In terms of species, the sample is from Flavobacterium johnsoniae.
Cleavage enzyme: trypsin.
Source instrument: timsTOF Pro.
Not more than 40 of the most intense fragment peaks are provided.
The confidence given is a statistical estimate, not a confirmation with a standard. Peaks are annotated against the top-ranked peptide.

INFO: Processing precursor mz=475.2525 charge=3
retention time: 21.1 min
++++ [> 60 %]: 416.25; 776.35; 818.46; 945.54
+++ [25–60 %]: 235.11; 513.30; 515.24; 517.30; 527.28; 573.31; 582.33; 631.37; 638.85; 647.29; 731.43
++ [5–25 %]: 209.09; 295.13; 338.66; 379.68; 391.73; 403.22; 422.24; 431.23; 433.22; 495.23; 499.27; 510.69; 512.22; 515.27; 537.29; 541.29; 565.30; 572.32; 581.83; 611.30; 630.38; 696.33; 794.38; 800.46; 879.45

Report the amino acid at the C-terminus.
It is lysine (K).

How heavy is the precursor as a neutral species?
First m/z − 1.00728, then × 3: 1422.736 Da.

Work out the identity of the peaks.
y4 at 416.25, y5 +T at 517.30, y6 +L at 630.38, y7 +T at 731.43, y8 +S at 818.46, y12++ at 638.85, b7 at 794.38, y8-H2O at 800.46, y11-H2O++ at 572.32, b5-NH3++ at 295.13, b7-H2O at 776.35, a2 at 235.11, internal STLT at 403.22, internal TNKS at 431.23

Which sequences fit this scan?
FDTNKSTLTPTAK, 0.99

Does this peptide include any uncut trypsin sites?
1 altogether: after K5.